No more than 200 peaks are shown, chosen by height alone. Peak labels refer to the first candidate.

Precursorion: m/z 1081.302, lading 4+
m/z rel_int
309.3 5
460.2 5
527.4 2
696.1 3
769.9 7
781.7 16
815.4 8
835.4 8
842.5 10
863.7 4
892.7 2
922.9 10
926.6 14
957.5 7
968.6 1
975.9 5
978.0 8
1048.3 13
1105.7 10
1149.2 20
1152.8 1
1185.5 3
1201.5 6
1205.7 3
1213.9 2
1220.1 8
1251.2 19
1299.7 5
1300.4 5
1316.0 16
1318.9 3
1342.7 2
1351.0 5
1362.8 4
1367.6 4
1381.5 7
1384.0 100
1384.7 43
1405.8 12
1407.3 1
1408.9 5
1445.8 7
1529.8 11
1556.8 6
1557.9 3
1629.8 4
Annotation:
781.7 y14 2+
922.9 y25 3+
978.0 b19 2+
1048.3 y18 2+ or b21-H2O 2+
1105.7 b22-H2O 2+ or y19 2+
1149.2 y20 2+
1185.5 b23-H2O 2+
1201.5 a12
1220.1 y22 2+
1251.2 b24 2+
1316.0 b25-H2O 2+ or b25-NH3 2+
1342.7 b13
1381.5 b26 2+
1384.0 y25 2+
1405.8 y13
1556.8 b15
1557.9 b15 isotope
Sequences that fit: {"AMAALTDHPYASLTLPDDAASDC[Carbamidomethyl]LFLRPGLPGTTPFLLHR": "90%"}
Modifications: carbamidomethylation on C23 | Chemical formula: C194H301N51O57S2 | Intensity explained: 58% | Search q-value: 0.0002 | Measured neutral mass: 4321.179 Da | Stretches of unproven order: A1-L13, T14-L15, P16-D18, S21-L24, F25-L26, P28-R40

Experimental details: The specimen is from Rattus norvegicus. Recorded for this sample: strain: Brown Norway; material: retina. Digestion was done with trypsin. MS/MS acquired on LTQ Orbitrap Velos. The fragment scans are low resolution (about ±0.5 m/z).